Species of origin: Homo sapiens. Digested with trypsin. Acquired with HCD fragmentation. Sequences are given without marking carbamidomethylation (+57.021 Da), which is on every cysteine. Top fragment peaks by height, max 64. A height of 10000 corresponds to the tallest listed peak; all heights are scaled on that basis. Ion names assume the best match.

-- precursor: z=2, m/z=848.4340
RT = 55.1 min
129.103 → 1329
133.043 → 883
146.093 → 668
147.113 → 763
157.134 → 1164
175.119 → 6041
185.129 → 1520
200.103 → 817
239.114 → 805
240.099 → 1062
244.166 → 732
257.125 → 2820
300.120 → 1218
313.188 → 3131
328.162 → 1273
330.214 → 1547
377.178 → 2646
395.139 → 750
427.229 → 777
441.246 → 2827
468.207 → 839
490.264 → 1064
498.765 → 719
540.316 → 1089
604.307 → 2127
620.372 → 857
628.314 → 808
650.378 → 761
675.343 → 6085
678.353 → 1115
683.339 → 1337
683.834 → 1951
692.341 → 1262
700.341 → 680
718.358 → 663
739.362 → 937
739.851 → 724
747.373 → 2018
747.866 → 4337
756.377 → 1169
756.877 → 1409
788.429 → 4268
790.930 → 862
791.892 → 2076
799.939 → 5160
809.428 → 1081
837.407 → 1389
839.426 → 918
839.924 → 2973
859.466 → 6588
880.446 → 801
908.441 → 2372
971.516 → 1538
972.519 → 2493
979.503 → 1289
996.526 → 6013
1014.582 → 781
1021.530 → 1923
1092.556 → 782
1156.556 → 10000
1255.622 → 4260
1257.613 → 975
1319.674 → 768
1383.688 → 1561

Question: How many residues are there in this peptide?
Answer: 15 residues in total.

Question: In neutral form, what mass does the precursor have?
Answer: 1694.853 Da; that is (m/z − 1.00728) times 2.

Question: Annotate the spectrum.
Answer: y1+ +R (175.119); y3+ +SD (377.178); y4+ +I (490.264); y5+ +N (604.307); y6+ +A (675.343); y7+ +I (788.429); y8+ +A (859.466); y9+ +H (996.526); y9++ (498.765); y10+ +C (1156.556); y11+ +V (1255.622); y11++ (628.314); y12+ +Q (1383.688); y12++ (692.341); y13++ +Q (756.377); y14++ +A (791.892); b2+ +LA (185.129); b3+ +Q (313.188); b4+ +Q (441.246); b5+ +V (540.316); b6+ +C (700.341); b7+ +H (837.407); b8+ +A (908.441); b9+ +I (1021.530); b10+ +A (1092.556); y9-NH3+ (979.503); y12-H2O++ (683.339); y12-NH3++ (683.834); y13-H2O++ (747.373); y13-NH3++ (747.866); a2+ (157.134); a8+ (880.446); p-H2O++ (839.426); p-NH3++ (839.924); int AQ (200.103); int QQ (257.125); int AQQ (328.162); int AQQV (427.229); imm(C(cam)) (133.043); y13++ 13C (756.877)

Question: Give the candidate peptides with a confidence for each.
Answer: LAQQVCHAIANISDR - 0.99